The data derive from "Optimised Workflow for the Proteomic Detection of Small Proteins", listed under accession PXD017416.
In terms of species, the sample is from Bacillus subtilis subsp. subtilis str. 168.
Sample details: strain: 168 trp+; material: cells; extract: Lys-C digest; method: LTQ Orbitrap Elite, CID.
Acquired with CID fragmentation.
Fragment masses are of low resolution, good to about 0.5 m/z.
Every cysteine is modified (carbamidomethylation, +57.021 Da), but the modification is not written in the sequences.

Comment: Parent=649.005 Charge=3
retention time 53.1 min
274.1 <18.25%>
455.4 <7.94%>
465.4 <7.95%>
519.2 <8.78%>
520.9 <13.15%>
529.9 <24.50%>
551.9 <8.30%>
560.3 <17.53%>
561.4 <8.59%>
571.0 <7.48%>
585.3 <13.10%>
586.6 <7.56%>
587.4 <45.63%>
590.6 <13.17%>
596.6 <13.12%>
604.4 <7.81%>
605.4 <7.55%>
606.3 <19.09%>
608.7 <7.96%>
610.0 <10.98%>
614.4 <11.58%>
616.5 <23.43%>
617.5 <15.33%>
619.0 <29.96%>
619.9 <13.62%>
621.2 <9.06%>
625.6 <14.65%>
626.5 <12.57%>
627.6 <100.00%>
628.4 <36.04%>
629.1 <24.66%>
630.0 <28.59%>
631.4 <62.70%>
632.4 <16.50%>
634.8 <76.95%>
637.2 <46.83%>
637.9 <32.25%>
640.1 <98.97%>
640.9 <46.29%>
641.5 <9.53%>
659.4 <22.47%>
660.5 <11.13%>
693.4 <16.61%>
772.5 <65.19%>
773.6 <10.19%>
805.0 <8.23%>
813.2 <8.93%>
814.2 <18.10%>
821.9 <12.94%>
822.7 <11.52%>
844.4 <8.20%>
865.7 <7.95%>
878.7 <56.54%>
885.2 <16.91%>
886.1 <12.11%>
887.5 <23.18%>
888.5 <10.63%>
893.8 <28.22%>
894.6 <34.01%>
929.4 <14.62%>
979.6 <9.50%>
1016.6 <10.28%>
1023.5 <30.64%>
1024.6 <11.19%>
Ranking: none found